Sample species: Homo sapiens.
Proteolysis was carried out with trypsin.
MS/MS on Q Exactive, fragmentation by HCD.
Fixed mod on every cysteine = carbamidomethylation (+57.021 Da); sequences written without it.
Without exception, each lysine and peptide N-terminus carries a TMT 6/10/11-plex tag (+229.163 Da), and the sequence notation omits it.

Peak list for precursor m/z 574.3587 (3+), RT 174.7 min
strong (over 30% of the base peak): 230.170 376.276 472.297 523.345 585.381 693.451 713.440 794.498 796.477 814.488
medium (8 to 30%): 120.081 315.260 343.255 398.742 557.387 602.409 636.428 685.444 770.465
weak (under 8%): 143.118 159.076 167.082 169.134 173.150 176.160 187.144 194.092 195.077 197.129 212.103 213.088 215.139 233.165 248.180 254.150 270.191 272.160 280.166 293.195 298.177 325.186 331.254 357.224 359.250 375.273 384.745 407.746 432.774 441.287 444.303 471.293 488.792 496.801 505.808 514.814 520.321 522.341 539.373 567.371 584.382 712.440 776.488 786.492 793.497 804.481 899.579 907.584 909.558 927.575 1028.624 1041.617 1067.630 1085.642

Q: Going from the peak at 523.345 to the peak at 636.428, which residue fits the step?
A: The difference is 113.083, which corresponds to leucine or isoleucine (L/I), residue mass 113.084.

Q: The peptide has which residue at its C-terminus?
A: Lysine [K].

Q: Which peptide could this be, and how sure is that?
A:
  IEIQTLTGLFK [almost certain]

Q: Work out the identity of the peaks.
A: imm F (120.081); int(TG) (159.076); int(TL-CO) (187.144); int(TL-H2O) (197.129); int(TL) (215.139); cleaved tag (230.170); int(LTG-H2O) (254.150); int(LTG) (272.160); a(1) (315.260); b(1) (343.255); y(1)-NH3 (359.250); y(1) (376.276); a(2) (444.303); b(2) (472.297); y(2) (523.345); a(3) (557.387); b(3)-H2O (567.371); b(3) (585.381); y(3) (636.428); a(4) (685.444); y(4) (693.451); b(4) (713.440); y(5)-H2O (776.488); a(5) (786.492); y(5) (794.498); b(5)-H2O (796.477); b(5) (814.488); a(6) (899.579); y(6) (907.584); b(6)-H2O (909.558); b(6) (927.575); b(7) (1028.624); b(8)-H2O (1067.630); b(8) (1085.642)